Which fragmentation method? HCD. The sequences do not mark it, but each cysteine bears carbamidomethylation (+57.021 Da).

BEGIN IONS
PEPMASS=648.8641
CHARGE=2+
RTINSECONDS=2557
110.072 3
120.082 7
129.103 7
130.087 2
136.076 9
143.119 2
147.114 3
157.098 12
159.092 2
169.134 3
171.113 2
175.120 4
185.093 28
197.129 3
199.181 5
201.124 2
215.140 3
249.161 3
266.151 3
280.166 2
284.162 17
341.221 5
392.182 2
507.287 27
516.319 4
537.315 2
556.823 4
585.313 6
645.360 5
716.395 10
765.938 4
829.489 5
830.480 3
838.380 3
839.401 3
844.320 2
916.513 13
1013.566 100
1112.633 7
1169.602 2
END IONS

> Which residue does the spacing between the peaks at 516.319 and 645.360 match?
Spacing 129.041 -> glutamate (E), residue mass 129.043.

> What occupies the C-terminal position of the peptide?
It is arginine (R).

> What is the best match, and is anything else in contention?
SPVPSLAEIVER [secure, 99%]

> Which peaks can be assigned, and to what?
a2 at 157.098; internal PV-CO at 169.134; y1 at 175.120; b2 at 185.093; internal PV at 197.129; internal SL at 201.124; b3-H2O at 266.151; b3 at 284.162; y9++ at 507.287; y4 at 516.319; y10++ at 556.823; y5 at 645.360; y6 at 716.395; y7 at 829.489; y8 at 916.513; y9 at 1013.566; y10 at 1112.633

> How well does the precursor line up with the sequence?
A theoretical m/z of 648.8615 puts the error at +4.0 ppm.

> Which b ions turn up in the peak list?
b2 and b3.